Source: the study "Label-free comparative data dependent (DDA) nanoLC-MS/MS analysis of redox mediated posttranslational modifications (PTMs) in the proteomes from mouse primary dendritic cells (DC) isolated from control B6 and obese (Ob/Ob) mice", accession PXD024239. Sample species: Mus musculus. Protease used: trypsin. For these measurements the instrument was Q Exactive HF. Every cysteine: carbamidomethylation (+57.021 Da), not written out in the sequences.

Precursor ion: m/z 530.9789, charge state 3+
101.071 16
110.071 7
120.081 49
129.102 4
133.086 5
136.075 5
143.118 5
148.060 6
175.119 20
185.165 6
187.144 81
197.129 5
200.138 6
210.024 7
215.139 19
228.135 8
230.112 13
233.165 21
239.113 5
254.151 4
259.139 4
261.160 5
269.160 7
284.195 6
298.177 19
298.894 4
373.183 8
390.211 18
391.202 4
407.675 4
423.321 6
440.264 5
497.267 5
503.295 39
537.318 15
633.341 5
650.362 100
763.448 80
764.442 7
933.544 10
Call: TLTITQAVIFINTR 0.70; else TLTITQAVIFLNTR 0.30
Leucine and isoleucine cannot be told apart here.
Identified fragments, taking the likeliest candidate: 650.362 is y5; 187.144 is a2; 763.448 is y6; 120.081 is imm(F); 503.295 is y4; 233.165 is int(IF-CO); 175.119 is y1; 215.139 is b2; 298.177 is b3-H2O; 390.211 is y3; 101.071 is imm(Q); 230.112 is int(TQ); 373.183 is y3-NH3; 228.135 is int(IN); 200.138 is int(IN-CO); 284.195 is int(AVI); 633.341 is y5-NH3; 261.160 is int(IF); 197.129 is b2-H2O; 259.139 is y2-NH3